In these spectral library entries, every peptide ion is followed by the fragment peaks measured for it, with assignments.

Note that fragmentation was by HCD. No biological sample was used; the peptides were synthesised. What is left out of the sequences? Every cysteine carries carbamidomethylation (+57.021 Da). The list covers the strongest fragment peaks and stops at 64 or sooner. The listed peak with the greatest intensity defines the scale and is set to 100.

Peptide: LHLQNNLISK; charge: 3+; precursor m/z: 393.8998
110.07,12 Imm-H
120.08,6
129.10,26 y1-H2O
130.09,11 y1-NH3
136.08,19
147.11,29 y1
173.13,6 int(IS-CO)
195.08,5
199.11,4
199.18,4
201.12,4 int(IS)
213.09,10
216.13,18 y2-H2O
223.16,4 a2
229.09,6 int(NN)
230.66,4 y4(2+)
232.65,6
234.12,7
234.14,100 y2
251.15,28 b2
270.66,8
295.16,6 b5-NH3(2+)
314.69,7
321.15,9
329.67,11
338.18,10
343.20,6
343.67,12
347.23,87 y3
352.18,15 b6-NH3(2+)
360.69,13 b6(2+)
364.23,23 b3
366.84,7
376.15,4
377.70,21
381.26,9
385.15,4
385.19,4
386.21,31
417.23,4 b7(2+)
417.74,4
434.24,6
435.75,6
442.75,32
451.27,14
460.31,25 y4
492.29,27 b4
496.72,4
512.27,10
533.81,5
557.33,10 y5-NH3
562.27,5
574.36,10 y5
606.34,21 b5
613.37,5
628.38,4
671.37,5 y6-NH3
675.35,4
686.33,4
703.35,17 b6-NH3
720.38,38 b6
799.40,5
816.44,5 b7-NH3
833.46,4 b7
Chance of being right: 99%